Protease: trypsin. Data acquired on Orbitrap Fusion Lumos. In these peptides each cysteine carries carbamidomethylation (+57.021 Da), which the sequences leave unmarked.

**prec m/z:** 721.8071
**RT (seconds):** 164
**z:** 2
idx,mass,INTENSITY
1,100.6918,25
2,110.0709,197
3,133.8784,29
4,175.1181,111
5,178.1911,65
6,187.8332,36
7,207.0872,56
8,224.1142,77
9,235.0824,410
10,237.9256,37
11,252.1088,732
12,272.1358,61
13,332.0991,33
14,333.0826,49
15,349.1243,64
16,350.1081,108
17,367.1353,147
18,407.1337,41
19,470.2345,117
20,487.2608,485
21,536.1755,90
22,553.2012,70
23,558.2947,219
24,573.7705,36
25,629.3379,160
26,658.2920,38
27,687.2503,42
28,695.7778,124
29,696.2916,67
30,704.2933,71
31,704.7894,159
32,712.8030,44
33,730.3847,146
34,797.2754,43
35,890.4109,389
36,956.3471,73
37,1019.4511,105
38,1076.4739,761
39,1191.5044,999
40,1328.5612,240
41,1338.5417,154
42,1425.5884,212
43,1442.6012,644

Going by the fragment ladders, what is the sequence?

The precursor m/z of 721.8071 at charge 2+ translates to a neutral mass of 1441.600 Da.

y ions in order from the C-terminus, measured from water plus a proton (19.018):
y1 175.1181: +156.1003 = R
y? 487.2608: +312.1427 = a gap of unknown composition
y? 558.2947: +71.0339 = A
y? 629.3379: +71.0432 = A
y? 730.3847: +101.0468 = T
y? 890.4109: +160.0262 = C(+57.02)
y? 1019.4511: +129.0402 = E
y? 1076.4739: +57.0228 = G
y? 1191.5044: +115.0305 = D
y? 1328.5612: +137.0568 = H
Intact peptide (MH+) less the final y ion: 114.05 = N

b ladder from the N-terminus, baseline proton = 1.007:
b2 252.1088: +251.1015 = a gap, perhaps H + N
b3 367.1353: +115.0265 = D
b? 553.2012: +186.0659 = a gap, perhaps W, or A + D, or E + G
b? 956.3471: +403.1459 = a gap of unknown composition

Partial sequence: NHDGECTAA[312.1427 Da]R.

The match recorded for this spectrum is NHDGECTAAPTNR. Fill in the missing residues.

312.1427 Da is PTN, whose residues add up to 312.143.
Whole peptide: calculated 1441.600 Da, measured 1441.600.

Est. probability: 0.99
Marked peaks:
y(1)+ 175.1181
y(4)+ 487.2608
y(5)+ 558.2947
y(6)+ 629.3379
y(7)+ 730.3847
y(8)+ 890.4109
y(9)+ 1019.4511
y(10)+ 1076.4739
y(11)+ 1191.5044
y(12)+ 1328.5612
b(2)+ 252.1088
b(3)+ 367.1353
b(5)+ 553.2012
b(9)+ 956.3471
y(2)-NH3+ 272.1358
y(4)-NH3+ 470.2345
b(2)-NH3+ 235.0824
b(3)-H2O+ 349.1243
b(3)-NH3+ 350.1081
b(4)-NH3+ 407.1337
b(5)-NH3+ 536.1755
a(2)+ 224.1142
parent-H2O++ 712.8030
parent+ 1442.6012
imm(H) 110.0709